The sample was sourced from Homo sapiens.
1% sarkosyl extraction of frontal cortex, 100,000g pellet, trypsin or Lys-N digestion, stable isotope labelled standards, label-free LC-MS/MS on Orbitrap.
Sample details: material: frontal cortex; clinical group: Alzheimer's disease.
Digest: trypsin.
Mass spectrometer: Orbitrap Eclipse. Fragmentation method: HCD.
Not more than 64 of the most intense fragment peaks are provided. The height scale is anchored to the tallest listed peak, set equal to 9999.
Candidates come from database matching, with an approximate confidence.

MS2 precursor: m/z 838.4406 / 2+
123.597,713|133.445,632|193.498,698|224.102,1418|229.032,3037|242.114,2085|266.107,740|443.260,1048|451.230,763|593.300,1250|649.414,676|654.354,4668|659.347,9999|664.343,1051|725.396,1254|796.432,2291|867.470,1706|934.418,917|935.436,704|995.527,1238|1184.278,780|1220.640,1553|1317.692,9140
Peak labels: y6 (654.35), y7 (725.40), y8 (796.43), y9 (867.47), y10 (995.53), y13 (1220.64), y14 (1317.69), y14^2 (659.35), b3-H2O (242.11), PGPAQ internal (451.23)
Match: ATSVPGPAQAAAPPEVGR
Posterior probability: 90%
Modified residues: none
Chemical formula: C72H118N22O24
Calculated monoisotopic mass: 1674.8689 Da
Intensity explained: 72%
Bonds covered: 7 of 17
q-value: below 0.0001
Protein: Protein bassoon (BSN, Q9UPA5)
Location: 284-301
Precursor neutral mass: 1674.867 Da
Residues the ladder does not order: A1-V4, G6-A8, P13-R18